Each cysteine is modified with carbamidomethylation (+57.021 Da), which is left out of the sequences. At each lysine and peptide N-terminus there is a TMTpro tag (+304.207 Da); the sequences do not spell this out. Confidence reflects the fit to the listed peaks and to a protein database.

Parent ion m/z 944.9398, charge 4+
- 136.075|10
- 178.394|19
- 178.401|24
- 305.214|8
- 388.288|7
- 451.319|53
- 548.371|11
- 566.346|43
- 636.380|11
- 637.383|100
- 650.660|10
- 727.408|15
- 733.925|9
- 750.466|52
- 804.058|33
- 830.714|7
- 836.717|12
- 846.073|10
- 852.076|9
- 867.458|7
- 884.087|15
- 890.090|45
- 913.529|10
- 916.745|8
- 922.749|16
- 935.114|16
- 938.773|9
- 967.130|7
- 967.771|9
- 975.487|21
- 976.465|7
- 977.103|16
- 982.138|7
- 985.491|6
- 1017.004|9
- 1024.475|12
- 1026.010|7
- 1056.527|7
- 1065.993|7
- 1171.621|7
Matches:
1. RDSLEKES[Phospho]S[Phospho]DDDTPFDGSNYLADK (confidence 60%)
2. RDSLEKESS[Phospho]DDDT[Phospho]PFDGSNYLADK (confidence 5%)
3. RDS[Phospho]LEKES[Phospho]SDDDTPFDGSNYLADK (confidence 5%)
4. RDS[Phospho]LEKESS[Phospho]DDDTPFDGSNYLADK (confidence 5%)
Ions assigned for the leading candidate:
m/z 136.075: immonium Y
m/z 305.214: tag ion
m/z 451.319: y1
m/z 566.346: y2
m/z 637.383: y3
m/z 733.925: b7^2
m/z 750.466: y4
m/z 913.529: y5
m/z 1024.475: b12-98^2
m/z 1171.621: y8

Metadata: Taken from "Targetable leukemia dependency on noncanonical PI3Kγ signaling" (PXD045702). The biological material was derived from Homo sapiens. The study examines the dependency of acute leukemia cells on noncanonical PI3Kγ signaling, including PAK1 as a substrate, and the effects of the PI3Kγ inhibitor eganelisib. These runs are two injections of one TMTpro-18plex multiplexed phosphopeptide-enriched sample, so the conditions are mixed within each run. Proteolysis was carried out with trypsin. The mass spectrometer used was Orbitrap Fusion Lumos, with HCD as the fragmentation method.